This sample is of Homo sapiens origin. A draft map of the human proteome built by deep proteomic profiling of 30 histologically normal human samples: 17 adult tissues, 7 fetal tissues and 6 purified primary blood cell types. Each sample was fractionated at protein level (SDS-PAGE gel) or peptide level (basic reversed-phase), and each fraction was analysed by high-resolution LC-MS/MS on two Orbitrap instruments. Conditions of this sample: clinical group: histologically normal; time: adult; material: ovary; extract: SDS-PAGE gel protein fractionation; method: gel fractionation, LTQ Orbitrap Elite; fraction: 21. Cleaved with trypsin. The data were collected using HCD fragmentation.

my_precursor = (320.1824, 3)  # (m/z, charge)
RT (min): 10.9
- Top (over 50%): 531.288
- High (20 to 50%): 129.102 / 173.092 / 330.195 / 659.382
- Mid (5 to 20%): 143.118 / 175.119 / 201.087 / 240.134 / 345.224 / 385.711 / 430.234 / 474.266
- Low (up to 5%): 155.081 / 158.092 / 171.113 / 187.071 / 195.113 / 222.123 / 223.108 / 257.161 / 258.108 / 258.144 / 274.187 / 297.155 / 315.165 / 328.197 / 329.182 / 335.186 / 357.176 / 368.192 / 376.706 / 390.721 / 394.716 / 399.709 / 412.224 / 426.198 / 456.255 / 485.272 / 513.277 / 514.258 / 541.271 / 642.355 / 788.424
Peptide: VAEKGEAVR
Match probability: 99%
Competing matches: none in contention
Modifications: none; Elemental formula: C40H71N13O14; Calculated monoisotopic mass: 957.5243 Da; Precursor error: +1.1 ppm; Cleavages seen: 8 of 8; Source protein: Testis-specific basic protein Y 1 (VCY, O14598); Position in protein: 38-46; Measured neutral mass: 957.525 Da
Ion assignments: 143.118: a2, 158.092: y1-NH3, 171.113: b2, 173.092: internal-AE-CO, 175.119: y1, 187.071: internal-GE, 201.087: internal-AE, 240.134: internal-EK-H2O, 257.161: y2-NH3, 258.108: internal-GEA, 258.144: internal-EK, 274.187: y2, 297.155: internal-EKG-H2O, 315.165: internal-EKG, 328.197: y3-NH3, 329.182: internal-AEK, 330.195: y6++, 345.224: y3, 357.176: internal-GEAV, 385.711: y7-H2O++, 394.716: y7++, 430.234: y8++, 456.255: y4-H2O, 474.266: y4, 485.272: b5, 513.277: y5-H2O, 514.258: y5-NH3, 531.288: y5, 642.355: y6-NH3, 659.382: y6, 788.424: y7